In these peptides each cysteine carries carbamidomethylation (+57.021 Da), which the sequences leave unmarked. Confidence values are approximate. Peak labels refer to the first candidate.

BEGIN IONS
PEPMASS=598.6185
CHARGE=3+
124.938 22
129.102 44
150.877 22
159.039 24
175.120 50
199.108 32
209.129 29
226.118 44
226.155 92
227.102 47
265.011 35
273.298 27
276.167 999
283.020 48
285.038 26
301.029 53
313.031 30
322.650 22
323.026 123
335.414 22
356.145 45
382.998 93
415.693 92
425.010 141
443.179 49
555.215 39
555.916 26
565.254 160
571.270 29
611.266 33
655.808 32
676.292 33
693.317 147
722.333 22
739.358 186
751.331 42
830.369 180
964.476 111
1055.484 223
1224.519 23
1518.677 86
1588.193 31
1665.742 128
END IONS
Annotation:
175.12  y1
276.17  y2
565.25  y5
693.32  y6
830.37  y7
415.69  y7(2+)
1055.48  y9
655.81  y12(2+)
1665.74  y15
555.92  y15(3+)
226.16  b2
571.27  b5
739.36  b7
964.48  b9
1518.68  b14
676.29  y6-NH3
209.13  b2-NH3
722.33  b7-NH3
751.33  b14-NH3(2+)
199.11  internal PE-CO
226.12  internal PQ
227.10  internal PE
356.15  internal PEE
443.18  internal PEES
611.27  internal PEESPA
Interpretation: KPEESPAPQHQSSDTR
Match confidence: 0.99
Elemental formula: C73H116N24O29 | Calculated monoisotopic mass: 1792.8340 Da | Intensity explained: 78% | Bond coverage: 10 of 15 | Order not shown by the fragments: P6-A7, P8-Q9, S12-D14

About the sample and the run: The sample was obtained from Verticillium dahliae JR2. The sample: strain: JR2; material: mycelium; medium: simulated xylem medium; time: 2 days; extract: GFP pull-down eluate. The digesting enzyme was trypsin. Spectra were acquired on Q Exactive HF. Charge deconvolution was applied to those fragments whose charge was readable.